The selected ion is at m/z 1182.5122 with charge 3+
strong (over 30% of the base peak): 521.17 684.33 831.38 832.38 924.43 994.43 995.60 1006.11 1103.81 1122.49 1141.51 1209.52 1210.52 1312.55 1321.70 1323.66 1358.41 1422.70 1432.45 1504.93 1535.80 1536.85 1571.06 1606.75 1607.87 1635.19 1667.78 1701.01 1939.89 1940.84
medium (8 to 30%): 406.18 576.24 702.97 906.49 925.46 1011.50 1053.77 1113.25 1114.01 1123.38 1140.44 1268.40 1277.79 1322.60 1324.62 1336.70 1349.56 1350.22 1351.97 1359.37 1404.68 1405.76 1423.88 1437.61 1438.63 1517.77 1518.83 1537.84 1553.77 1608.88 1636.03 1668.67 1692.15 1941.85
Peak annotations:
  406.18 y4
  521.17 y5
  684.33 y6
  831.38 y7
  994.43 y8
  1122.49 y9
  1209.52 y10
  1323.66 y11
  1437.61 y12
  1667.78 y14
  1939.89 y17
  1006.11 y18++
  1113.25 y20++
  1268.40 y22++
  924.43 b8
  1011.50 b9
  1321.70 b11
  1422.70 b12
  1535.80 b13
  1606.75 b14
  1358.41 b24++
  1571.06 b27++
  1635.19 b29++
  906.49 b8-H2O
  1140.44 b10-H2O
  1141.51 b10-NH3
  1404.68 b12-H2O
  1517.77 b13-H2O
  1349.56 b24-NH3++ or b24-H2O++
  995.60 y8 iso1
  1123.38 y9 iso1
  1322.60 b11 iso1
  1324.62 y11 iso1
  1405.76 b12-H2O iso1
  1423.88 b12 iso1
  1438.63 y12 iso1
  1518.83 b13-H2O iso1
  1536.85 b13 iso1
  1607.87 b14 iso1
  1668.67 y14 iso1
  1940.84 y17 iso1
Ranking:
1. SHMPQETISFYTIAGSQDDNNSQYFYN[Deamidated]GAMK	0.95
Mods: deamidation on N27
Formula: C154H221N39O54S2
Calculated monoisotopic mass: 3544.5188 Da
Backbone bonds with an ion: 17 of 30
Protein match: 46 kDa surface antigen (p46, P0C0J7)
Species: Mesomycoplasma hyopneumoniae
Order not shown by the fragments: S1-I8, F10-Y11, G15-Q17, G28-A29, M30-K31

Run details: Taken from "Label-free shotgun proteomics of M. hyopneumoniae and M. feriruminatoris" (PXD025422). The study covers Mesomycoplasma hyopneumoniae 232 and Mycoplasma feriruminatoris. Sample conditions: strain: 232; material: cells; medium: Hayflick medium without glucose with 0.5% sodium pyruvate; time: 48 h growth. Proteolysis: trypsin. MS2 spectra: CID, acquired on LTQ Orbitrap Velos. Low-resolution MS/MS; allow 0.5 m/z on fragment masses.